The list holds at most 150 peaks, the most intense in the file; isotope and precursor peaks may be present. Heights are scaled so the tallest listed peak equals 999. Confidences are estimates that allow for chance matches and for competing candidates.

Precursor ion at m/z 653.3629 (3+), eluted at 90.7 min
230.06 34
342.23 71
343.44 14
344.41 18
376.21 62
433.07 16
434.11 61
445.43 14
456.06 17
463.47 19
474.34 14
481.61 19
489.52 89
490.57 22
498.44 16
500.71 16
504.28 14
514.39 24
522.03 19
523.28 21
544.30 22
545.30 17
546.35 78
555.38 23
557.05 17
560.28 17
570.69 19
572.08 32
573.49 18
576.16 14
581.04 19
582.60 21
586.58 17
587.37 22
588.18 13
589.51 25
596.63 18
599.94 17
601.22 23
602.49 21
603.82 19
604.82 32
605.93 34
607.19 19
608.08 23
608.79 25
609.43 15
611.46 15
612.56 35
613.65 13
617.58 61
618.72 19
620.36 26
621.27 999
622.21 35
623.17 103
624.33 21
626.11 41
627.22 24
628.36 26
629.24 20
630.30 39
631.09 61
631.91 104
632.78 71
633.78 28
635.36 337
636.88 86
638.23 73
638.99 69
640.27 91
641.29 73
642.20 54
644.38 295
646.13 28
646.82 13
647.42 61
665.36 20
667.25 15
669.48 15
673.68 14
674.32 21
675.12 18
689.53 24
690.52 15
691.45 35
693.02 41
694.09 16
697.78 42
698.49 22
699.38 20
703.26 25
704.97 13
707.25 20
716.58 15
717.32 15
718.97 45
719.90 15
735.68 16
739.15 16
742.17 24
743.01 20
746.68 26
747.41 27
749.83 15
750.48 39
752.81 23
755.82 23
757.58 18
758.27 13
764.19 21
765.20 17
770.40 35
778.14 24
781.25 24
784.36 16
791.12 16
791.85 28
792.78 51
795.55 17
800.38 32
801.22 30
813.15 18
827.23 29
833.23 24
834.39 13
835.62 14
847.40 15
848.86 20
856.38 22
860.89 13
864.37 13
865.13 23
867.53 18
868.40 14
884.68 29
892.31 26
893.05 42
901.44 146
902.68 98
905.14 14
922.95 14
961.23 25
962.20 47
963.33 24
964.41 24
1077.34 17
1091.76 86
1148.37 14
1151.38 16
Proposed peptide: (+229.16)-QTIFNEEPSHGLK(+229.16)
Probability: 99%
Mods: a TMT 6/10/11-plex tag on the N-terminus and a TMT 6/10/11-plex tag on K13
Monoisotopic mass: 1957.0675 Da
Precursor error: -0.3 ppm
Intensity explained: 5%
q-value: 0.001
Protein match: Zinc finger protein 180 (Zfp180, Q6NZI9)
Location: 97-109
Organism: Mus musculus
Neutral mass: 1957.067 Da
Peak identities: {"376.21": "y1", "489.52": "y2", "770.40": "y5", "1091.76": "b7", "544.30": "a3", "490.57": "y2 13C"}

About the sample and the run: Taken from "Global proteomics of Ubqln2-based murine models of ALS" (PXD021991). Species listed for the study: Homo sapiens and Mus musculus. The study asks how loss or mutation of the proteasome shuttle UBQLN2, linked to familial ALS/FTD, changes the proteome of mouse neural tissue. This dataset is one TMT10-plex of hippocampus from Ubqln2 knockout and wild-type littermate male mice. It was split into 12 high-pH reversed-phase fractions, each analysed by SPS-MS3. The sample: material: hippocampus; tmt channels: Ubqln2 knockout and wild type littermates mixed; method: TMT10-plex SPS-MS3, Orbitrap Fusion; fraction: 6. Proteolysis was carried out with trypsin. Fragmentation = CID. Low-resolution MS/MS; allow 0.5 m/z on fragment masses.